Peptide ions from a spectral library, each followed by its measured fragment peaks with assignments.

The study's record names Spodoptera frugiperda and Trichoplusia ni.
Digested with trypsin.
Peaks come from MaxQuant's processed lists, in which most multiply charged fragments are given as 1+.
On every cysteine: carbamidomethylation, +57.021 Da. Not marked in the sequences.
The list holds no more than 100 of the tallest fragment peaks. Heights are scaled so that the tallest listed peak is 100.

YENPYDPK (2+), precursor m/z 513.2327
[
Masse 1014.930, Int. 3
Masse 913.434, Int. 8
Masse 912.444, Int. 39
Masse 862.390, Int. 10 [y7+]
Masse 855.423, Int. 100
Masse 826.435, Int. 13
Masse 802.465, Int. 38
Masse 767.364, Int. 12
Masse 758.369, Int. 29
Masse 733.348, Int. 26 [y6+]
Masse 729.378, Int. 10
Masse 721.418, Int. 17
Masse 715.337, Int. 3 [y6-H2O+]
Masse 673.424, Int. 6
Masse 643.345, Int. 12
Masse 630.308, Int. 10
Masse 619.310, Int. 29 [y5+]
Masse 574.355, Int. 10
Masse 528.314, Int. 58
Masse 490.193, Int. 12 [internal NPYD]
Masse 487.324, Int. 3
Masse 484.244, Int. 10
Masse 470.266, Int. 15
Masse 453.211, Int. 4
Masse 413.718, Int. 29
Masse 388.255, Int. 6
Masse 385.254, Int. 3
Masse 376.151, Int. 15 [internal PYD]
Masse 374.982, Int. 3
Masse 354.142, Int. 11
Masse 328.115, Int. 5
Masse 310.733, Int. 3
Masse 293.113, Int. 23 [b2+]
Masse 265.118, Int. 28 [a2+]
Masse 260.199, Int. 4
Masse 244.166, Int. 57 [y2+]
Masse 226.156, Int. 9 [y2-H2O+]
Masse 225.099, Int. 34
Masse 218.149, Int. 4
Masse 213.087, Int. 5
Masse 208.071, Int. 3
Masse 202.087, Int. 4
Masse 201.123, Int. 2
Masse 197.103, Int. 3
Masse 178.240, Int. 5
Masse 178.207, Int. 5
Masse 173.128, Int. 6
Masse 171.113, Int. 5
Masse 169.134, Int. 10
Masse 159.143, Int. 2
Masse 155.082, Int. 4
Masse 147.113, Int. 21 [y1+]
Masse 136.076, Int. 46 [Y immonium]
Masse 133.838, Int. 2
Masse 130.086, Int. 10 [y1-NH3+]
Masse 129.162, Int. 2
Masse 129.102, Int. 15 [y1-H2O+]
Masse 127.877, Int. 2
Masse 127.087, Int. 4
Masse 126.999, Int. 2
]
Reliability: 0.99

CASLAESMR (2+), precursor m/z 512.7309
[
Masse 1006.441, Int. 8
Masse 864.425, Int. 18 [y8+]
Masse 793.388, Int. 100 [y7+]
Masse 775.374, Int. 5 [y7-H2O+]
Masse 706.356, Int. 25 [y6+]
Masse 593.272, Int. 48 [y5+]
Masse 522.234, Int. 15 [y4+]
Masse 414.180, Int. 2 [b4-H2O+]
Masse 393.191, Int. 11 [y3+]
Masse 387.169, Int. 3
Masse 386.187, Int. 1
Masse 376.163, Int. 2 [y3-NH3+]
Masse 369.161, Int. 1
Masse 319.107, Int. 17 [b3+]
Masse 301.097, Int. 11 [b3-H2O+]
Masse 288.124, Int. 1
Masse 232.075, Int. 19 [b2+]
Masse 215.050, Int. 1
Masse 204.080, Int. 42 [a2+]
Masse 201.124, Int. 1 [internal SL]
Masse 187.053, Int. 5
Masse 186.070, Int. 1
Masse 178.211, Int. 2
Masse 175.119, Int. 5 [y1+]
Masse 173.128, Int. 3 [internal SL-CO]
Masse 159.058, Int. 2
Masse 141.066, Int. 7
Masse 133.043, Int. 9 [a1+]
]
Reliability: 0.99

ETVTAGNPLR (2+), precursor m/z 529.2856
[
Masse 1039.551, Int. 23
Masse 929.511, Int. 3
Masse 859.489, Int. 3
Masse 858.466, Int. 15
Masse 827.476, Int. 27 [y8+]
Masse 765.340, Int. 3
Masse 745.382, Int. 20
Masse 728.405, Int. 100 [y7+]
Masse 627.357, Int. 50 [y6+]
Masse 616.340, Int. 16
Masse 556.321, Int. 68 [y5+]
Masse 499.294, Int. 3 [y4+]
Masse 466.228, Int. 4
Masse 413.202, Int. 4 [b4-H2O+]
Masse 395.192, Int. 22
Masse 385.255, Int. 12 [y3+]
Masse 312.156, Int. 10 [b3-H2O+]
Masse 284.197, Int. 2
Masse 284.160, Int. 3
Masse 266.149, Int. 3
Masse 260.198, Int. 4
Masse 243.135, Int. 3
Masse 231.097, Int. 13 [b2+]
Masse 228.134, Int. 4
Masse 213.087, Int. 20 [b2-H2O+]
Masse 203.103, Int. 4 [a2+]
Masse 201.124, Int. 5 [internal TV]
Masse 200.102, Int. 4
Masse 196.703, Int. 2
Masse 195.077, Int. 4
Masse 185.092, Int. 4
Masse 182.093, Int. 5
Masse 178.237, Int. 14
Masse 175.119, Int. 9 [y1+]
Masse 173.129, Int. 4 [internal TV-CO]
Masse 161.765, Int. 2
Masse 155.079, Int. 2
Masse 147.113, Int. 5
Masse 145.097, Int. 3
Masse 129.103, Int. 2
Masse 128.513, Int. 2
Masse 121.469, Int. 2
Masse 120.081, Int. 3
]
Reliability: 0.99